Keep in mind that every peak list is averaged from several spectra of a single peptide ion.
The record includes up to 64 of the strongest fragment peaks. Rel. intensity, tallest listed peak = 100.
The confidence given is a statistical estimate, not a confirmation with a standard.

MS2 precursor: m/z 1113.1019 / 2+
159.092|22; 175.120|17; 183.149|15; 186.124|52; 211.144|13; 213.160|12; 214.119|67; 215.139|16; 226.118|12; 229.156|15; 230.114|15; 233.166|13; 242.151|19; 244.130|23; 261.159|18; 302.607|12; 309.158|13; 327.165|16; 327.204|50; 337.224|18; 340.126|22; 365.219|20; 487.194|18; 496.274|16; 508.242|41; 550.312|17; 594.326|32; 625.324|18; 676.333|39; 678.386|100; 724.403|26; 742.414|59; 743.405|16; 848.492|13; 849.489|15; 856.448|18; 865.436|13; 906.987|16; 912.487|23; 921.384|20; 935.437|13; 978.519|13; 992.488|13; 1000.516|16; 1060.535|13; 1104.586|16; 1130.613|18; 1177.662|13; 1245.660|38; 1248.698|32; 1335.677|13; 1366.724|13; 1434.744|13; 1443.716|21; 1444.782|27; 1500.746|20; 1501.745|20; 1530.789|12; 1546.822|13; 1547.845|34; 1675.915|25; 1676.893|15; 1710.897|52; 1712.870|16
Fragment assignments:
y6 678.386
y8 +GI 848.492
y16 1675.915
y17 2+ +H 906.987
b4 550.312
b7 +N(deam)AE 865.436
b8 +L 978.519
b13 1434.744
b14 +I 1547.845
b14-NH3 1530.789
precursor-NH3 2+ 1104.586
immonium W 159.092
y16 iso1 1676.893
Potential peptides:
  LIWHN(deam)AELANTLGIPSSLFK [65%]
  LIWHNAELAN(deam)TLGIPSSLFK [25%]

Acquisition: Origin (species): Escherichia coli. How were the ions fragmented? By HCD.